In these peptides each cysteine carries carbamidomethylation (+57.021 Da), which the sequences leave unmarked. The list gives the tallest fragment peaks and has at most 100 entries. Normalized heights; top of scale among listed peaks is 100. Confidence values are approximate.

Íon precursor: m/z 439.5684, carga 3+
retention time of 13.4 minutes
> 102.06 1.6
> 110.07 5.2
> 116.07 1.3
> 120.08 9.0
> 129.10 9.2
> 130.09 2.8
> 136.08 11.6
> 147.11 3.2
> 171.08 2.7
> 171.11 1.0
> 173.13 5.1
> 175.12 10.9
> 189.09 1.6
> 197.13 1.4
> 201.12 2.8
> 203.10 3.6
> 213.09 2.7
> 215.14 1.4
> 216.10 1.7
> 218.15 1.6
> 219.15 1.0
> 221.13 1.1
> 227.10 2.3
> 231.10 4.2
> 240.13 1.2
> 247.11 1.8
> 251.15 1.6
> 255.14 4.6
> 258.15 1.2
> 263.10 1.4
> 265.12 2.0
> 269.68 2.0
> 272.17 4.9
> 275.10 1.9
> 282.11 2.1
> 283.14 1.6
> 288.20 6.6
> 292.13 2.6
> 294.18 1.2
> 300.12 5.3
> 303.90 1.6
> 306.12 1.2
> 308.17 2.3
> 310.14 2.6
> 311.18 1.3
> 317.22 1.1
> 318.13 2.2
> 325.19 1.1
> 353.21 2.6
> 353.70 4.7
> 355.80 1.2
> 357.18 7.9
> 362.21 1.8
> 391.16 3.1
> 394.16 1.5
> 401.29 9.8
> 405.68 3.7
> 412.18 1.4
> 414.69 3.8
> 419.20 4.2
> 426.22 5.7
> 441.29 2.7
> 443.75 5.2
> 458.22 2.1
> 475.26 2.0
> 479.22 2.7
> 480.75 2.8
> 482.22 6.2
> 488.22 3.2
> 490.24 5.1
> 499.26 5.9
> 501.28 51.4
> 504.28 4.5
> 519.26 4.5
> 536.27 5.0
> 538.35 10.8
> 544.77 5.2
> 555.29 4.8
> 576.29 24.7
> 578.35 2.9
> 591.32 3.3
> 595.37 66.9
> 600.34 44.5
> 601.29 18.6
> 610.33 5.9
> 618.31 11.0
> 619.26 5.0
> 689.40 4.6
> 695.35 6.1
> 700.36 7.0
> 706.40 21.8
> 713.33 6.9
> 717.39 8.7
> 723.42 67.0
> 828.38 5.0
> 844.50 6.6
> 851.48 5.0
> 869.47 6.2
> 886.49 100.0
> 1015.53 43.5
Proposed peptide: LSTEYQGHIIR (secure, 99%)
Modifications: none
Molecular formula: C58H93N17O18
Error: -3.9 ppm
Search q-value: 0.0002
Marked peaks: immonium E 102.06, immonium H 110.07, immonium Y 136.08, internal-ST-H2O 171.08, a2 173.13, y1 175.12, internal-ST 189.09, b2 201.12, internal-TE-CO 203.10, internal-TE-H2O 213.09, internal-TE 231.10, internal-HI 251.15, y4^2+ 269.68, y2 288.20, internal-YQ 292.13, internal-STE-H2O 300.12, internal-GHI 308.17, internal-STE 318.13, y6-NH3^2+ 353.70, y6^2+ 362.21, internal-TEY 394.16, y3 401.29, y7^2+ 443.75, y4 538.35, y5 595.37, y6-NH3 706.40, y6 723.42, y7-NH3 869.47, y7 886.49, y8 1015.53

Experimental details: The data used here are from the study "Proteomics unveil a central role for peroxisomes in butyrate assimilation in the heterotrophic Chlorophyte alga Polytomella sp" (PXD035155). Sample source (organism): Polytomella sp. SAG 198.80. The study asks which metabolic pathways let the non-photosynthetic green alga Polytomella sp. assimilate butyrate, a volatile fatty acid found in dark fermentation effluents. Cells were grown on acetate or butyrate at 1 gC/L, sampled in exponential phase and compared by label-free quantitative proteomics, with three biological replicates per carbon source. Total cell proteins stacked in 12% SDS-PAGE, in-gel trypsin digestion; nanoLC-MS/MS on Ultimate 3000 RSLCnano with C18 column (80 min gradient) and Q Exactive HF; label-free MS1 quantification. Sample details: strain: SAG 198.80; material: cells; medium: HAP medium with acetate (1 gC/L); time: exponential growth phase. Digestion was done with trypsin. The experiment used Q Exactive HF as its mass spectrometer.